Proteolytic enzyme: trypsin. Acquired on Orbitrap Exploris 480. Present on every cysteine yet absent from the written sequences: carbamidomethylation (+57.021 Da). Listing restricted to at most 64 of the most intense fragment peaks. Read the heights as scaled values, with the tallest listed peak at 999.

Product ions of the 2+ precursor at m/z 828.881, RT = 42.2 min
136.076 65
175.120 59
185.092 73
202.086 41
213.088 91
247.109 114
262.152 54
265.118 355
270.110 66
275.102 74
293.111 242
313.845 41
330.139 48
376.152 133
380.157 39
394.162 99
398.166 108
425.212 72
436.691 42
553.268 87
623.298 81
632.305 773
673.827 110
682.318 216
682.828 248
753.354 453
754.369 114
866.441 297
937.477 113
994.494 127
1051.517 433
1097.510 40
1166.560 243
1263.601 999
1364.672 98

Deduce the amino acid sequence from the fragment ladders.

The precursor's neutral mass is 1655.747 Da, given m/z 828.881 and charge 2+.

The y series goes from the C-terminus, and its starting value is water plus a proton (19.018):
y1 175.120: +156.102 = R
y2 262.152: +87.032 = S
y3 425.212: +163.060 = Y
y5 682.318: +257.106 = a gap that fits A + W, or E + Q (order open)
y6 753.354: +71.036 = A
y7 866.441: +113.087 = L/I
y8 937.477: +71.036 = A
y9 994.494: +57.017 = G
y10 1051.517: +57.023 = G
y12 1263.601: +212.084 = a gap that fits D + P (order open)
Taking the last y ion from MH+ leaves 393.15 = a stretch that the mass alone does not identify

With a proton (1.007) as the starting point, the b ladder from the N-terminus reads:
b2 293.111: +292.104 = a gap that fits E + Y (order open)
b3 394.162: +101.051 = T

That gives [292.104]T[212.084]GGALA[257.106]YSR; these steps do not settle the rest. Mass does not tell L from I, so L stands for either.

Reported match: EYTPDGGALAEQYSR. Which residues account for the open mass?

292.104 = EY (calculated 292.106)
212.084 = PD (calculated 212.080)
257.106 = EQ (calculated 257.101)
Calculated mass 1655.743 Da; observed 1655.747 Da.

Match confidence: confident, 99%
Fragment matches: y1 +R at 175.12, y2 +S at 262.15, y3 +Y at 425.21, y5 +EQ at 682.32, y6 +A at 753.35, y7 +L at 866.44, y8 +A at 937.48, y9 +G at 994.49, y10 +G at 1051.52, y12 +PD at 1263.60, y12^2 at 632.31, y13^2 +T at 682.83, b2 +EY at 293.11, b3 +T at 394.16, y12-H2O^2 at 623.30, y13-H2O^2 at 673.83, b2-H2O at 275.10, b3-H2O at 376.15, a2 at 265.12, int(PD-CO) at 185.09, int(PD) at 213.09, int(PDG) at 270.11, int(PDGGA) at 398.17, Imm-Y at 136.08